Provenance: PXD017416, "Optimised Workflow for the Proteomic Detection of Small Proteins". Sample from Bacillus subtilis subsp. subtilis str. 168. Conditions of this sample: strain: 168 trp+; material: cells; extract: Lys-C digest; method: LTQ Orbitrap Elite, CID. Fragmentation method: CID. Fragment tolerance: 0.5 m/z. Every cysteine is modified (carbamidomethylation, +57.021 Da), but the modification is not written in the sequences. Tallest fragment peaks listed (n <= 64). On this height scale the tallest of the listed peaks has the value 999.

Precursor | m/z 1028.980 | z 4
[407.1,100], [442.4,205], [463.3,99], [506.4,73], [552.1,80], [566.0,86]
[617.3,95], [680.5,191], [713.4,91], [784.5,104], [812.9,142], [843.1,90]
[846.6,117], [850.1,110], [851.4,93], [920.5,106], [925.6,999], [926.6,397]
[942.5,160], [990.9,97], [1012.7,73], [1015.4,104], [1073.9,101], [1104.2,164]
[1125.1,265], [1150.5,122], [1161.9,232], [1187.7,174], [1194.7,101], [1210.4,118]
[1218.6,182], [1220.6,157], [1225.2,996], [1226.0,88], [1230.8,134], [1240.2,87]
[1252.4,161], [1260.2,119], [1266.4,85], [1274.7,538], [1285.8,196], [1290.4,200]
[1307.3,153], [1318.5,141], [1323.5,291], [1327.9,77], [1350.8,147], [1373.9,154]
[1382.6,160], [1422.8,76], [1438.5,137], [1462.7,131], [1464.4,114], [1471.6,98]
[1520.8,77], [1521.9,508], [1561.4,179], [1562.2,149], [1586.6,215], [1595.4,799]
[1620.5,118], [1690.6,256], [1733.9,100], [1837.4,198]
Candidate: CDMVDDEELLELVEMEVRDLLSEYDFPGDDVPVVK
ID confidence: 90%
PTMs: only the fixed ones; Theoretical neutral mass: 4111.8840 Da; Intensity explained: 26%; Backbone bonds with an ion: 10 of 34; Protein match: Elongation factor Tu (tuf, P33166); Residues: 139-173; Taxon: Bacillus subtilis; Measured neutral mass: 4111.891 Da
Identified fragments:
407.1,b3
442.4,y4
463.3,y9^2
506.4,b4
925.6,y9
926.6,y9 isotope
1187.7,y11
1220.6,b10
1318.5,y34^3
1350.8,y12
1382.6,b23^2 or y24^2
1438.5,y25-18^2
1462.7,b12
1690.6,b14